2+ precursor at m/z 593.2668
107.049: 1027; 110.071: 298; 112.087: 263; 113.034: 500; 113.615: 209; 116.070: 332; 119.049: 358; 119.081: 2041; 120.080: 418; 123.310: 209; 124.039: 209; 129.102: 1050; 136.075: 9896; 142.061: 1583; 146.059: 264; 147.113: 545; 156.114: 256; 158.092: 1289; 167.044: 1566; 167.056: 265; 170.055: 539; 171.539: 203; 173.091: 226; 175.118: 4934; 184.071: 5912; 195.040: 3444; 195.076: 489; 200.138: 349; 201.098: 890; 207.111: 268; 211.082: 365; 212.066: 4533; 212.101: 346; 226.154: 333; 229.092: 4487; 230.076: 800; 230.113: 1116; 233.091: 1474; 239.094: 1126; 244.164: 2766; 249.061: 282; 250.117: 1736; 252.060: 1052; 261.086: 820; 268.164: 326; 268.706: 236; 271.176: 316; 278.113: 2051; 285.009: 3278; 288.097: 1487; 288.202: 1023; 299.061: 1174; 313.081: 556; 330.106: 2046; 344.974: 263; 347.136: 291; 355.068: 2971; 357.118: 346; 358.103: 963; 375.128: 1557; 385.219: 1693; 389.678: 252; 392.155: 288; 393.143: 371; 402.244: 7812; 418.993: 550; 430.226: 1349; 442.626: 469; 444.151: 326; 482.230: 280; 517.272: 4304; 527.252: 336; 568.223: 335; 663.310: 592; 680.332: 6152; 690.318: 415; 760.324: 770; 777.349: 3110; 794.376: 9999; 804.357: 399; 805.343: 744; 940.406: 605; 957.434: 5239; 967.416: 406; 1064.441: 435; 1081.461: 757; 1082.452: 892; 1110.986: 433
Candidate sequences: {"NNYNYDNLR": 0.99}
Formula: C50H72N16O18 | Calculated mass: 1184.5210 Da | Mass error: -1.7 ppm | Matched intensity: 57% | Bonds covered: 7 of 8 | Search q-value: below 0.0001 | Source protein: Membrane protein insertase YidC (yidC, A0AA87TFL3) | Neutral mass: 1184.519 Da | Stretches of unproven order: none
Marked peaks: y6 (794.376); Imm-Y (136.075); y3 (402.244); y5 (680.332); y7 (957.434); y1 (175.118); b2-NH3 (212.066); b2 (229.092); y4 (517.272); y6-NH3 (777.349); internal NY (278.113); internal NY-CO (250.117); y3-NH3 (385.219); b3-NH3 (375.128); y1-NH3 (158.092); y2 (288.202); a2 (201.098); internal DN (230.076); y7-NH3 (940.406); y5-NH3 (663.310); b2-H2O (211.082); y2-NH3 (271.176); b3 (392.155); Imm-R-NH3 (112.087)

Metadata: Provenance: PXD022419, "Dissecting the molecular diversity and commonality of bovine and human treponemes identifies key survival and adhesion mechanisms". Sample conditions: material: cell pellet. Digestion of the proteins employed trypsin. Spectra were acquired on Q Exactive.